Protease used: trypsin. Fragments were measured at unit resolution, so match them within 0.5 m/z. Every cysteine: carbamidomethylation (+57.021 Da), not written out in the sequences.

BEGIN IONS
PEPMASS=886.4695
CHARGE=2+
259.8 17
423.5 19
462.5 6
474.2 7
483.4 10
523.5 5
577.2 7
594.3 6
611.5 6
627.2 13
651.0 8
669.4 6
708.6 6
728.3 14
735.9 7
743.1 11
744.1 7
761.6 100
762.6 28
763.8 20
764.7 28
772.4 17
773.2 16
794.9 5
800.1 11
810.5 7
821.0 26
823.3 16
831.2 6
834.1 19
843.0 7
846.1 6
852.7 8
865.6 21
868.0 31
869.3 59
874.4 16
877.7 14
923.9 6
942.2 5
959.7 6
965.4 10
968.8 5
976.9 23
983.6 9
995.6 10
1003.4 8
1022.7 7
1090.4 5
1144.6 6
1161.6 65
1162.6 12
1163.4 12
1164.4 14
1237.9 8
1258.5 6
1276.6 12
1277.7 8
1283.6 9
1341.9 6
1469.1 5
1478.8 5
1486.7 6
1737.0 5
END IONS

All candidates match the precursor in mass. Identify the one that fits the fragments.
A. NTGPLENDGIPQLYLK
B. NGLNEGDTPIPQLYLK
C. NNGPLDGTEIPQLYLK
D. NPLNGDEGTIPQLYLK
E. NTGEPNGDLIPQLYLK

NNGPLDGTEIPQLYLK, listed as C. b and y ions matched: 6 for A, 6 for B, 11 for C, 7 for D and 4 for E.

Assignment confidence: 99%
Peak annotations: 594.3: b6-NH3 | 651.0: b7-NH3 | 761.6: y6 | 762.6: y6 iso1 | 772.4: y14++ | 874.4: y7 | 877.7: p-H2O++ | 1003.4: y8 | 1090.4: b11-H2O | 1144.6: y10-NH3 | 1161.6: y10 | 1162.6: y10 iso1 | 1258.5: y11-H2O | 1276.6: y11 | 1277.7: y11 iso1 | 1486.7: y13